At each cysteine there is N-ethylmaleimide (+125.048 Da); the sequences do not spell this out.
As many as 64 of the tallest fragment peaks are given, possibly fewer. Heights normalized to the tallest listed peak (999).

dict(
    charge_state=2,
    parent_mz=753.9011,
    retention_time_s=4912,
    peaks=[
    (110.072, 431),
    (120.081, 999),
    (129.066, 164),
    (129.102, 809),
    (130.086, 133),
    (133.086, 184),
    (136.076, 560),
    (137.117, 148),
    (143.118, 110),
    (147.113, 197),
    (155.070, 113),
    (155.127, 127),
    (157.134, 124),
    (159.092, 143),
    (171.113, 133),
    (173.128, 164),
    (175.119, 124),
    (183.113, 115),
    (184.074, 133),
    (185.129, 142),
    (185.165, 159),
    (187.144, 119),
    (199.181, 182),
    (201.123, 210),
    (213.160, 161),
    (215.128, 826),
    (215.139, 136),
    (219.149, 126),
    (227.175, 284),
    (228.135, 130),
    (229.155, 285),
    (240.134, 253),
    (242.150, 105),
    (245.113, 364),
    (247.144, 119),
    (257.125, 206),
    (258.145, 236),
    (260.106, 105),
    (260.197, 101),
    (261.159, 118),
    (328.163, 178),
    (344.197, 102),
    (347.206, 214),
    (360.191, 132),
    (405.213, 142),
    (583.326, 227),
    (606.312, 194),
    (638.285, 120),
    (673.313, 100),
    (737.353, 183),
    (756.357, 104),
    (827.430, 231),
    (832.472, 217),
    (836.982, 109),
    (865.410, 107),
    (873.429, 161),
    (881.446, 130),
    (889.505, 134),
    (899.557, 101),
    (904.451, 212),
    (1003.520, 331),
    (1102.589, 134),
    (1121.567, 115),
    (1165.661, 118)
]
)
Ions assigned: y1 at 155.127 | y8 at 904.451 | y9 at 1003.520 | y10 at 1102.589 | b3 at 258.145 | b4 at 405.213 | y1-H2O at 137.117 | b3-H2O at 240.134 | F immonium at 120.081
Assignment: GSIFVVFDSIESAK(+8.01) (leaning, 80%)
Observed mass: 1505.788 Da

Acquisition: Proteins were subjected to digestion with trypsin. MS instrument: Q Exactive HF | fragmentation: HCD.